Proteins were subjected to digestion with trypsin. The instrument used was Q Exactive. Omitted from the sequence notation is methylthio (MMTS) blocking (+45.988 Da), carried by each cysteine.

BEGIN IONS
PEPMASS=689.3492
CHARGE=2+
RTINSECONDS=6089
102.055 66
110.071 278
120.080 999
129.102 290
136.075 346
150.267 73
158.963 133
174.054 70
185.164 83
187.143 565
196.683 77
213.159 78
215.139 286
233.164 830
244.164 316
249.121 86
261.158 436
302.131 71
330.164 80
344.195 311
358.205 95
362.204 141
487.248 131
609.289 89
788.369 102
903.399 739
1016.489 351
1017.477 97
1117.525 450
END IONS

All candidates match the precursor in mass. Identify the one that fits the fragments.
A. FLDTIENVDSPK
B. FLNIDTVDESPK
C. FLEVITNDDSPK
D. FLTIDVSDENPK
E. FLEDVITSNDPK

Best fit: D
b and y ion matches: 4 for A, 3 for B, 3 for C, 9 for D and 3 for E.

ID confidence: firm
Fragment annotation: 120.080 imm F | 233.164 a2 | 903.399 y8 | 187.143 int(LT-CO) | 1117.525 y10 | 261.158 b2 | 1016.489 y9 | 244.164 y2 | 344.195 b3-H2O | 129.102 y1-H2O | 215.139 int(LT) | 362.204 b3 | 487.248 y4 | 788.369 y7 | 358.205 y3 | 330.164 int(TID) | 302.131 int(DVS) | 102.055 imm E